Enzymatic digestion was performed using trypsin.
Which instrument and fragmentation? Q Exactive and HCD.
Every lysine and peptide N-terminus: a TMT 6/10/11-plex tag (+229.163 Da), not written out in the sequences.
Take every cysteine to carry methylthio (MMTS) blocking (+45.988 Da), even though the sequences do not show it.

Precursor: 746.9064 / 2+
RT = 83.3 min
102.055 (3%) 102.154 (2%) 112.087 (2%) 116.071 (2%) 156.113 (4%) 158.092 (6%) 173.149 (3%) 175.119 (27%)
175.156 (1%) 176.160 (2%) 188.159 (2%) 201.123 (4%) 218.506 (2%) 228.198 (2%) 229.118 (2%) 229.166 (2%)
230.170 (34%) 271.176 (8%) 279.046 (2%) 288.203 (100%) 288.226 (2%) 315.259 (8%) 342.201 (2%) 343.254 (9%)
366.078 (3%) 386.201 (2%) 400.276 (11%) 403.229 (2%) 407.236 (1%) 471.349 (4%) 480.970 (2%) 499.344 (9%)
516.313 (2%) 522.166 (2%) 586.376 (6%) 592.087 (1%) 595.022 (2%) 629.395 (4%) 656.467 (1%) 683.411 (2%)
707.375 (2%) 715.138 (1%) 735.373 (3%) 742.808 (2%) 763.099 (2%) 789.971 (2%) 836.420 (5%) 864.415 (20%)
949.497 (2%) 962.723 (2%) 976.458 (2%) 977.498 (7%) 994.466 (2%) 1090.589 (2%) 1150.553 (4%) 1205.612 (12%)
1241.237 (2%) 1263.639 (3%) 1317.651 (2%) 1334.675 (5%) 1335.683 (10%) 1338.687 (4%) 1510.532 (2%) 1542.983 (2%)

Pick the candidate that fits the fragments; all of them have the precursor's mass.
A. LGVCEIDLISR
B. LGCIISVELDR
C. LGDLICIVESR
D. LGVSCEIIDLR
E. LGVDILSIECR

Candidate D: LGVSCEIIDLR. How many b and y ions match? 6 for A, 6 for B, 4 for C, 16 for D and 6 for E.

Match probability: 0.99
Labelled peaks: imm. E (102.055); imm. R-17 (112.087); y_1-17 (158.092); y_1 (175.119); internal-ID-28 (201.123); internal-ID (229.118); whole tag (230.170); y_2-17 (271.176); internal-CE (279.046); y_2 (288.203); a_1 (315.259); internal-IID (342.201); b_1 (343.254); internal-SCE (366.078); y_3-17 (386.201); b_2 (400.276); y_3 (403.229); a_3 (471.349); b_3 (499.344); y_4 (516.313); b_4 (586.376); y_5 (629.395); a_5 (707.375); b_5 (735.373); a_6 (836.420); b_6 (864.415); a_7 (949.497); y_8-18 (976.458); b_7 (977.498); y_8 (994.466); b_8 (1090.589); y_10 (1150.553); b_9 (1205.612)